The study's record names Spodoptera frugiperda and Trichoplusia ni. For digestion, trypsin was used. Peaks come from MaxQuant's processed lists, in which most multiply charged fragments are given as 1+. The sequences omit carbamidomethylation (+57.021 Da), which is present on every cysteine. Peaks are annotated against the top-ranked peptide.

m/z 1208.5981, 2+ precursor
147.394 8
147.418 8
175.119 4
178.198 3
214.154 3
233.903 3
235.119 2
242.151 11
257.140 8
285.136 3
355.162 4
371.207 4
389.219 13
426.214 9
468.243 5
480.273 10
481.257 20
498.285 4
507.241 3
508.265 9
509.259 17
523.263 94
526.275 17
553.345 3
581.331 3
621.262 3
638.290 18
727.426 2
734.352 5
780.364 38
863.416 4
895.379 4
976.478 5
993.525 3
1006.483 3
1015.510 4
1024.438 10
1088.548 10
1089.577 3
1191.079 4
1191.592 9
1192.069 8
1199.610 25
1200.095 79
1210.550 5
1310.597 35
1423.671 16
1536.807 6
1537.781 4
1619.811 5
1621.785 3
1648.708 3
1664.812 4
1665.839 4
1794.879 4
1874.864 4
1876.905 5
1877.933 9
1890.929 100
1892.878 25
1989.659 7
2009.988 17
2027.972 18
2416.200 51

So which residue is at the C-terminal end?
The residue is arginine (R).

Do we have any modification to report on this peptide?
The answer is yes: deamidation on N17.

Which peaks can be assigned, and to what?
y17 1890.929 | y4 523.263 | prec-NH3^2 1200.095 | prec 2416.200 | y7 780.364 | y12 1310.597 | prec-H2O^2 1199.610 | y18 2027.972 | y5 638.290 | y18-H2O 2009.988 | b4-NH3 509.259 | b4 526.275 | y13 1423.671 | b3 389.219 | b2 242.151 | y9 1024.438 | b4-H2O 508.265 | int(FH-CO) 257.140 | b6-H2O 734.352 | b17-NH3 1876.905 | b8-NH3 976.478 | int(PEQL) 468.243 | b14-NH3 1619.811 | b3-H2O 371.207 | int(PEQ) 355.162 | a4 498.285 | y8 895.379 | b7-NH3 863.416 | y15 1664.812 | y1 175.119 | int(FH) 285.136 | b8 993.525 | b9-NH3 1089.577 | y5-NH3 621.262 | int(PEQLI) 581.331 | a2 214.154 | int(HP) 235.119

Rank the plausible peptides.
  QLFHPEQLITGKEDAAN[+0.9840]NYAR (very high, 99%)

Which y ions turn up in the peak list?
y1, y4, y5, y7, y8, y9, y12, y13, y15, y17 and y18.

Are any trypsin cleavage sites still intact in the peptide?
1 altogether: after K12.

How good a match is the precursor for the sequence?
We calculate m/z 1208.5982, so the error is -0.1 ppm.

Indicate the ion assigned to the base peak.
The ion y17 gives the peak at m/z 1890.929; it corresponds to the last 17 residues (PEQLITGKEDAANNYAR), charge 1+.